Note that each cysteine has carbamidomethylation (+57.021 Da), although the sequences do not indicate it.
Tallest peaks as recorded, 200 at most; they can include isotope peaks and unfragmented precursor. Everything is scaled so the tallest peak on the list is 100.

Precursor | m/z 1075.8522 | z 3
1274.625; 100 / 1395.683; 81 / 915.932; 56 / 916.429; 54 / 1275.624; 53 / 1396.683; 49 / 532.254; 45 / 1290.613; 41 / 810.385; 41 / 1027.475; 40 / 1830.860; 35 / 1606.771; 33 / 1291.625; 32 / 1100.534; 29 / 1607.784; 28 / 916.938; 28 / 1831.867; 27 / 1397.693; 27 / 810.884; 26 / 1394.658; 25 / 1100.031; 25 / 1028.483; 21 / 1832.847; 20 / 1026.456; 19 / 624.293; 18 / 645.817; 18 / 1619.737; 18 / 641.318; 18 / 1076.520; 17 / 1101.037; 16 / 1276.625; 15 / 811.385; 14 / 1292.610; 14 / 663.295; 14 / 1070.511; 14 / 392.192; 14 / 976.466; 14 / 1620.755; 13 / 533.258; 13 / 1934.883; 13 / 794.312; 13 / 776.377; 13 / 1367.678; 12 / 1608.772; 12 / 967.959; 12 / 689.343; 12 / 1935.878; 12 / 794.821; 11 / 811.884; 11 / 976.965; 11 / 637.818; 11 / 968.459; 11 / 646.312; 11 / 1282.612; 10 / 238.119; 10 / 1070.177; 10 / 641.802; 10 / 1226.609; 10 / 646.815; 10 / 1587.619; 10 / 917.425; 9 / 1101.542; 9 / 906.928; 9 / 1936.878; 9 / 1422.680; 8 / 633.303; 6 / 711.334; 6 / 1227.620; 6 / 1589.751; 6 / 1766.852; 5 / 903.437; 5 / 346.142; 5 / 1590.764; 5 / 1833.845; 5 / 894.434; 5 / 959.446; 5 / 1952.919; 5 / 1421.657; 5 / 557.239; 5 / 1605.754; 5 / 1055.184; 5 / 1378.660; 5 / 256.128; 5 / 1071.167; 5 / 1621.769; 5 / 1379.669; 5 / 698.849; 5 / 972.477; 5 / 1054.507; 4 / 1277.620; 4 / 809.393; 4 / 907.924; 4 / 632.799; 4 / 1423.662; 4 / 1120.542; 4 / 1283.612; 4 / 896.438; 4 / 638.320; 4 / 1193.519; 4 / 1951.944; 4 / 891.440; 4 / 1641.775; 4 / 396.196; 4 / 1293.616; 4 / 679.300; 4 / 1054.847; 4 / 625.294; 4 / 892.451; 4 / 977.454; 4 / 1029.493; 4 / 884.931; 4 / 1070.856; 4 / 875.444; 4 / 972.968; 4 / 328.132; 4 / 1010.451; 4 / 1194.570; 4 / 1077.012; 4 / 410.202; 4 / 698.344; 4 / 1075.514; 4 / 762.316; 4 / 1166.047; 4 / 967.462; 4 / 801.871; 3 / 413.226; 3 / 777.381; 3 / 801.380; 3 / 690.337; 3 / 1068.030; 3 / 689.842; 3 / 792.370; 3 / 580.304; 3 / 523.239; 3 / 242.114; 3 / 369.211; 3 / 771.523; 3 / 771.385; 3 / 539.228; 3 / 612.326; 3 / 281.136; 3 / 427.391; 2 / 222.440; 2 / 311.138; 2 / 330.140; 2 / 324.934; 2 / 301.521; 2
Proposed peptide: QRQPMPASMPGTLPNPTM[+15.9949]PGSSAVLMPMER, 0.99
Modified residues: oxidation on M18; Calculated mass: 3224.5273 Da; Cleavages seen: 15 of 29; From protein: Cyclic AMP-responsive element-binding protein 5 (CREB5, Q02930); Observed mass: 3224.535 Da; Residues whose order the peaks leave open: Q1-Q3, P4-M5, P6-A7, P10-T12, P14-N15, P16-T17, P19-G20, S21-A23, P27-R30
Fragment matches: 238.12 internal-PAS-H2O | 242.11 internal-PGS | 256.13 internal-PAS | 328.13 internal-PTM[+15.9949]-H2O | 346.14 internal-PTM[+15.9949] | 369.21 internal-PGTL | 396.20 b3-NH3 | 410.20 internal-PNPT | 413.23 b3 | 532.25 y4 | 533.26 y4 isotope | 557.24 internal-PNPTM[+15.9949] | 580.30 internal-PGTLPN | 624.29 b5-NH3 | 625.29 b5-NH3 isotope | 632.80 b12-H2O 2+ | 633.30 b12-NH3 2+ | 637.82 y12 2+ | 638.32 y12 2+ isotope | 641.32 b5 | 641.80 b12 2+ | 663.30 y5 | 689.34 b13-H2O 2+ | 689.84 b13-H2O 2+ isotope | 698.34 b13 2+ | 698.85 b13 2+ isotope | 711.33 y13 2+ | 776.38 y6 | 777.38 y6 isotope | 792.37 b7-NH3 | 801.38 y15-H2O 2+ | 801.87 y15-NH3 2+ | 809.39 b7 | 810.39 y15 2+ | 810.88 y15 2+ isotope | 811.39 y15 2+ 2nd isotope | 811.88 y15 2+ 3rd isotope | 875.44 y7 | 894.43 b17-NH3 2+ | 896.44 b8 | 906.93 y17-H2O 2+ | 915.93 y17 2+ | 916.43 y17 2+ isotope | 916.94 y17 2+ 2nd isotope | 967.46 b18-H2O 2+ | 967.96 b18-NH3 2+ | 968.46 b18-NH3 2+ isotope | 972.48 y18 2+ | 976.47 b18 2+ | 976.97 b18 2+ isotope | 1010.45 b9-NH3 | 1027.48 b9 | 1028.48 b9 isotope | 1029.49 b9 2nd isotope | 1068.03 y21-CH4SO 2+ | 1070.18 precursor-NH3 3+ | 1070.51 precursor-NH3 3+ isotope | 1100.03 y21 2+ | 1100.53 y21 2+ isotope | 1101.04 y21 2+ 2nd isotope | 1101.54 y21 2+ 3rd isotope | 1120.54 y10 | 1274.63 y12 | 1275.62 y12 isotope | 1276.63 y12 2nd isotope | 1277.62 y12 3rd isotope | 1282.61 b12 | 1283.61 b12 isotope | 1378.66 b13-NH3 | 1379.67 b13-NH3 isotope | 1395.68 b13 | 1396.68 b13 isotope | 1397.69 b13 2nd isotope | 1421.66 y13 | 1589.75 b15-NH3 | 1590.76 b15-NH3 isotope | 1606.77 b15 | 1607.78 b15 isotope | 1619.74 y15 | 1766.85 y17-CH4SO | 1830.86 y17 | 1831.87 y17 isotope | 1934.88 b18-NH3 | 1935.88 b18-NH3 isotope | 1936.88 b18-NH3 2nd isotope | 1951.94 b18

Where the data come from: The analysed material came from Homo sapiens. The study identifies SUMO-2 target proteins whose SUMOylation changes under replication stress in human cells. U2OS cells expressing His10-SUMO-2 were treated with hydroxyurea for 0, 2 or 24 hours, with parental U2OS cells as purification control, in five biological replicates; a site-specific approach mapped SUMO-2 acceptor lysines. Sample conditions: strain: U2OS; extract: His10-SUMO-2 conjugate purification (denaturing). enzyme=trypsin. Fragmentation type: HCD.